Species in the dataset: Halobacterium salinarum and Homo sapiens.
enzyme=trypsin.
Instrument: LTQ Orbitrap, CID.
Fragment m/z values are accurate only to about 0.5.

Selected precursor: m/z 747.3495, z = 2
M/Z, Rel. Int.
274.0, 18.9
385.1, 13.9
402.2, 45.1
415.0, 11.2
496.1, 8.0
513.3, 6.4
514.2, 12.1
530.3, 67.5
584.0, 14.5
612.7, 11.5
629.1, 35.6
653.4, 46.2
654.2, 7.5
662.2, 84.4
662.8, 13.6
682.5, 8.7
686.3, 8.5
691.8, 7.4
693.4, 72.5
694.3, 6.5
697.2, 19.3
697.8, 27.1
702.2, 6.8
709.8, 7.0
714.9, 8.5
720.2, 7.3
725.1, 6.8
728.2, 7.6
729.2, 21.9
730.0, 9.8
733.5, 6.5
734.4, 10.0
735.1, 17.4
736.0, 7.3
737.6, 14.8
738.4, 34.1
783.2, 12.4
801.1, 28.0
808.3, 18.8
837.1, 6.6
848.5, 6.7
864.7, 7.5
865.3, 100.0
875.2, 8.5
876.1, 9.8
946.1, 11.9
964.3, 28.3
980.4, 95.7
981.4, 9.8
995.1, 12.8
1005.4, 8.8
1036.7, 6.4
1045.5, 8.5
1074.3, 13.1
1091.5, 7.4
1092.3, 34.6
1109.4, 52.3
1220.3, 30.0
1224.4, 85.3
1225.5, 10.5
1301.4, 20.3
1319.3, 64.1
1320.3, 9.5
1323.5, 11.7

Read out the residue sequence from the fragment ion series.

The precursor ion at m/z 747.3495 carries charge 2+, so its neutral mass is 1492.684 Da.

Stepping through the y ions from the C-terminus, beginning from water plus a proton (19.018):
y2 274.0: +255.0 = possibly R + V (order not shown)
y3 402.2: +128.2 = K/Q
y4 530.3: +128.1 = K/Q
y5 693.4: +163.1 = Y
y6 808.3: +114.9 = D
y7 865.3: +57.0 = G
y8 980.4: +115.1 = D
y9 1109.4: +129.0 = E
y10 1224.4: +115.0 = D
y11 1323.5: +99.1 = V
Final y -> MH+: 170.2 = possibly A + V, or G + L/I (order not shown)

Series: b; read from: N-terminus; start: a proton (1.007):
b? 385.1: +384.1 = an unresolved gap
b? 514.2: +129.1 = E
b? 629.1: +114.9 = D
b? 686.3: +57.2 = G
b? 801.1: +114.8 = D
b? 964.3: +163.2 = Y
b? 1092.3: +128.0 = K/Q
b? 1220.3: +128.0 = K/Q
b? 1319.3: +99.0 = V
Step from the last b ion to MH+ less water: 156.4 = R

So far the sequence reads {170.2}VDEDGDY(K/Q)(K/Q)VR, with masses in place of the unread parts.

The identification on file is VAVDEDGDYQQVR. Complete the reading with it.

Gap 170.2 -> VA (170.106)
Calculated mass 1492.679 Da; observed 1492.684 Da.

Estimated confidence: 0.99
Peaks accounted for: y2 (274.0) | b4 (385.1) | y3 (402.2) | b5-H2O (496.1) | y4-NH3 (513.3) | b5 (514.2) | y4 (530.3) | y10 2+ (612.7) | b6 (629.1) | y11 2+ (662.2) | b7 (686.3) | y5 (693.4) | y5 M+1 (694.3) | y12 2+ (697.8) | precursor-H2O 2+ (738.4) | b8-H2O (783.2) | b8 (801.1) | y6 (808.3) | y7 (865.3) | b9 (964.3) | y8 (980.4) | y8 M+1 (981.4) | b10-H2O (1074.3) | y9-H2O (1091.5) | b10 (1092.3) | y9 (1109.4) | b11 (1220.3) | y10 (1224.4) | y10 M+1 (1225.5) | b12-H2O (1301.4) | b12 (1319.3) | b12 M+1 (1320.3) | y11 (1323.5)